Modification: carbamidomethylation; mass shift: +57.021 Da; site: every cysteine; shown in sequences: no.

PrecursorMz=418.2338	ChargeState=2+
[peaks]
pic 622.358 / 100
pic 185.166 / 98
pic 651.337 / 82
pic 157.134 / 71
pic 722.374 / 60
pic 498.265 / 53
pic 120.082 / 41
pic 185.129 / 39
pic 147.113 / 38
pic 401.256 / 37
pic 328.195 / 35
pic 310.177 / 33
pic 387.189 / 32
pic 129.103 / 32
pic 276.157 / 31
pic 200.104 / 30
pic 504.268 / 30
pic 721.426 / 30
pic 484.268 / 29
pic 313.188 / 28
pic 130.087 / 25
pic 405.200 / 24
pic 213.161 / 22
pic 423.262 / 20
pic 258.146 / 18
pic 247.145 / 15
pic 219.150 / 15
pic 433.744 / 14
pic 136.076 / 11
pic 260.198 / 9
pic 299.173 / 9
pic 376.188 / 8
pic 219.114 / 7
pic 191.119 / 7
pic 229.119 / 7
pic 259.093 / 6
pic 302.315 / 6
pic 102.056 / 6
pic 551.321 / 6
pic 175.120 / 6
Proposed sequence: LAFVEEK - 99%
Molecular formula: C39H62N8O12 | Calculated monoisotopic mass: 834.4487 Da | Mass error: +5.2 ppm | Share of listed intensity explained: 51% | Backbone bonds with an ion: 6 of 6 | Measured neutral mass: 834.453 Da | Order taken from the database: none
Fragment ions: y5 = 651.337 | a2 = 157.134 | y6 = 722.374 | immonium F = 120.082 | b2 = 185.129 | y1 = 147.113 | y3-18 = 387.189 | y1-18 = 129.103 | y2 = 276.157 | y4 = 504.268 | y1-17 = 130.087 | y3 = 405.200 | y2-18 = 258.146 | int. FV = 247.145 | int. FV-28 = 219.150 | int. FVE = 376.188 | int. AF = 219.114 | int. AF-28 = 191.119 | int. VE = 229.119 | int. EE = 259.093 | immonium E = 102.056

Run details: Taxon: Bos taurus. The study tests whether a physiologically relevant residual level of MEHP (20 nM) during in vitro maturation of bovine oocytes alters the oocytes and the blastocysts derived from them. The oocytes were matured with or without MEHP for 22 h, and a feasibility proteomic comparison was made on pools of 200 mature oocytes per group (control and MEHP). Sample conditions: material: in vitro matured oocytes (pool of 200). The digestion used trypsin. Spectra from Q Exactive.